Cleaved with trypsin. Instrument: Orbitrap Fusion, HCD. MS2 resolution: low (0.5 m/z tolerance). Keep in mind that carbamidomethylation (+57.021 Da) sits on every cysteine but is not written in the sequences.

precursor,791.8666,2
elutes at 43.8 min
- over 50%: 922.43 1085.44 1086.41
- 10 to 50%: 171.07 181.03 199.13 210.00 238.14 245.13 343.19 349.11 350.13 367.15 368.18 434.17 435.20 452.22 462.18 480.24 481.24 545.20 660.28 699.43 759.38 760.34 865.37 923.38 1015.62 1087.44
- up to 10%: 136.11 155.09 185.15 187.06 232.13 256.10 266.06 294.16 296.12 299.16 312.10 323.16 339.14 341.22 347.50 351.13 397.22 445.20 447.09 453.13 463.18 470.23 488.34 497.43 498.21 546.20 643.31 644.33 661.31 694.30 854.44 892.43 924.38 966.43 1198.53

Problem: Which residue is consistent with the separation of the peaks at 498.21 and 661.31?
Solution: That is a gap of 163.10, so it matches tyrosine (Y) (residue mass 163.06).

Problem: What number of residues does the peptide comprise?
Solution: Length: 14 residues.

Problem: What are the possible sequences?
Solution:
  EGPTIYYVDSDGTR[Label:13C(6)15N(4)] | 99%

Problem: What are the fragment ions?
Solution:
- 136.11: Imm-Y
- 185.15: y1
- 187.06: b2
- 256.10: a3
- 266.06: b3-H2O
- 343.19: y3
- 367.15: b4-H2O
- 368.18: b4-H2O isotope
- 470.23: a5
- 480.24: b5-H2O
- 481.24: b5-H2O isotope
- 498.21: b5
- 545.20: y5
- 546.20: y5 isotope
- 660.28: y6
- 661.31: b6
- 759.38: y7
- 760.34: y7 isotope
- 922.43: y8
- 1085.44: y9
- 1086.41: y9 isotope
- 1198.53: y10